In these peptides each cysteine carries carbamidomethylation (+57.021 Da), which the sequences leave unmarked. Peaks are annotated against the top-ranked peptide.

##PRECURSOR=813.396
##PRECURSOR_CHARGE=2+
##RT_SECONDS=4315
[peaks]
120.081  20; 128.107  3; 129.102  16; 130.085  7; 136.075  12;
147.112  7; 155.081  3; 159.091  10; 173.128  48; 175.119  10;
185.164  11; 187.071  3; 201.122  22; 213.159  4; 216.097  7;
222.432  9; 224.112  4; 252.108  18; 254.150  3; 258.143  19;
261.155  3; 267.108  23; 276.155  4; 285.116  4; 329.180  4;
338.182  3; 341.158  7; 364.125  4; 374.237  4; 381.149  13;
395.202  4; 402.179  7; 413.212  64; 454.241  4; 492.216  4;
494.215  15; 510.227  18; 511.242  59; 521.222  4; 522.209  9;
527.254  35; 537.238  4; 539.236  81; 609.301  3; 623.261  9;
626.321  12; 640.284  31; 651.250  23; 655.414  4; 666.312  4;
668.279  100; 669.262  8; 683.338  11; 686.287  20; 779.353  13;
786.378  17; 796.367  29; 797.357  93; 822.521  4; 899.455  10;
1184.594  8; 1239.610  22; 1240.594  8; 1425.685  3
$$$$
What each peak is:
  147.112 y1 +K
  786.378 y7
  899.455 y8 +L
  1239.610 y11 +PGW
  1425.685 y13 +GE
  201.122 b2 +TV
  258.143 b3 +G
  129.102 y1-H2O
  130.085 y1-NH3
  173.128 a2
  120.081 immonium F
  136.075 immonium Y
  159.091 immonium W
Top hit: TVGEPGWLYGSFQGK [very likely, 90%]
Molecular formula: C76H108N18O22
Theoretical neutral mass: 1624.7886 Da
Backbone bonds with an ion: 6 of 14
Measured neutral mass: 1624.777 Da
Likely interfering peptide: QSLIDWNNPAIINK, charge 2, m/z 813.43; its peaks: b2 216.097, y2 261.155, b3 329.180, y3 374.237, y6 655.414, y10 1184.594

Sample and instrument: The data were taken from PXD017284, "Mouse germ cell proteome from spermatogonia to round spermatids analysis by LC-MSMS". The sample originates from Mus musculus. Sample conditions: material: male germ cells; fraction: fraction 4. Proteolysis was carried out with trypsin. The instrument was Q Exactive HF, and the fragmentation method was HCD.